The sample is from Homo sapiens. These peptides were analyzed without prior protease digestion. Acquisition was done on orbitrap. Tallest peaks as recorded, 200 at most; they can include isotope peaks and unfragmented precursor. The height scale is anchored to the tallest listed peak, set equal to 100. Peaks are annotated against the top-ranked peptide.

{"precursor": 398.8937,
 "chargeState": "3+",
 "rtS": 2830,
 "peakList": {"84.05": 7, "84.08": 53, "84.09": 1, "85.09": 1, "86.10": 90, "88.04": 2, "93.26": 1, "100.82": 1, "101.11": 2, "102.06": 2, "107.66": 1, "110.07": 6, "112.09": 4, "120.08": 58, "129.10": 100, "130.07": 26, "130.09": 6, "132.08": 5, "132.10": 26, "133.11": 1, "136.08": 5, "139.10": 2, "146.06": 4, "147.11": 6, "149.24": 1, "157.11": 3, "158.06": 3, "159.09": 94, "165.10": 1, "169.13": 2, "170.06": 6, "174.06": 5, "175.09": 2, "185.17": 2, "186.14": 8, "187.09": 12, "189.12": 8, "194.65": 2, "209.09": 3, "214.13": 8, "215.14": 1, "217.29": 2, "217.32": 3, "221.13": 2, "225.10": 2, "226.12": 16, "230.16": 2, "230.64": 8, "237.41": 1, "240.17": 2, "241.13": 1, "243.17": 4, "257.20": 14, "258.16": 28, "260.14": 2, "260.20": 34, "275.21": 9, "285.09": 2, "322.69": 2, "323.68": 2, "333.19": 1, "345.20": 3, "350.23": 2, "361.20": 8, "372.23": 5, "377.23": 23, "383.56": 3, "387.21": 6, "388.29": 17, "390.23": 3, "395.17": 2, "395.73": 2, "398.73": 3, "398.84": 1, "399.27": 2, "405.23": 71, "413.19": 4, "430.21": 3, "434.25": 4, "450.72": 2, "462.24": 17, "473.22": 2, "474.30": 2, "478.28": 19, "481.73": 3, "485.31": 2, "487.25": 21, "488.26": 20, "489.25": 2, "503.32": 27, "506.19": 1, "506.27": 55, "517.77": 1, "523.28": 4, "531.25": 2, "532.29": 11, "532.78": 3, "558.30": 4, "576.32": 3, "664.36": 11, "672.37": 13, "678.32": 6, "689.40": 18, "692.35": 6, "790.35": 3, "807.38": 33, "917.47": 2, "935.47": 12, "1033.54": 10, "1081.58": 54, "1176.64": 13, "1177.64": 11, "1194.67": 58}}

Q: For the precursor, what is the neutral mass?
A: That works out to 1193.659 Da: (m/z − 1.00728) × 3.

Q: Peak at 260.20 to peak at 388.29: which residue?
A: The gap amounts to 128.09; the matching residue is lysine (K) at residue mass 128.09.

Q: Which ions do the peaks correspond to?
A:
imm. W: 159.09
imm. L/I: 86.10
b3: 405.23
imm. F: 120.08
precursor: 1194.67
b4: 506.27
imm. K-NH3: 84.08
y2: 260.20
b6: 807.38
b2: 258.16
y4: 503.32
y1: 132.10
a3: 377.23
b4-H2O: 488.26
a4: 478.28
y5: 689.40
y3: 388.29
internal KK: 257.20
y5-NH3: 672.37
b7: 935.47
b8(2+): 532.29
a5: 664.36
y3-NH3(2+): 186.14
b3-H2O: 387.21
b5: 692.35
internal DKK: 372.23
b8-H2O(2+): 523.28
y2-NH3: 243.17
imm. R-NH3: 112.09
internal WDKK: 558.30
b6-NH3: 790.35
y5(2+): 345.20
internal WDK: 430.21
b4-NH3: 489.25
imm. K: 101.11
y4-H2O: 485.31
b7-H2O: 917.47
y6(2+): 395.73
internal TWDK: 531.25
a2: 230.16
imm. D: 88.04
y3(2+): 194.65
b2-NH3: 241.13
imm. K-NH3 13C: 85.09
y1 13C: 133.11

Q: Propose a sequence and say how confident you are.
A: RTFTWDKKL, high, 99%